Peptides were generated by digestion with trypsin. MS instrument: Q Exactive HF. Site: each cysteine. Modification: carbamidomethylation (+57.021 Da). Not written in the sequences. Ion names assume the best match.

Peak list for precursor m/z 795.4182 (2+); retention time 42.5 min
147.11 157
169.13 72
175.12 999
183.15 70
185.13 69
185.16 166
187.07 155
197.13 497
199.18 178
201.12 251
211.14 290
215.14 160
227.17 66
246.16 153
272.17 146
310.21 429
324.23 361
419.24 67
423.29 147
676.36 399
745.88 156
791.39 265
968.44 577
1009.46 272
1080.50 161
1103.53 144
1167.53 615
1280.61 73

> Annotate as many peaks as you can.
ion	m/z
y1 +R	175.12
y2 +A	246.16
y6	676.36
y7 +D	791.39
y9 +AM[Oxidation]	1009.46
y10 +A	1080.50
y11 +S	1167.53
y12 +L	1280.61
y14^2 +PL	745.88
b2 +VP	197.13
b3 +L	310.21
b4 +L	423.29
y11-CH4SO	1103.53
a2	169.13
int PL-CO	183.15
int LL-CO	199.18
int LS	201.12
int PL	211.14
int LL	227.17
int PLL	324.23

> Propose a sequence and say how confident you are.
VPLLSAAM[Oxidation]DTVTEAR, probability 0.99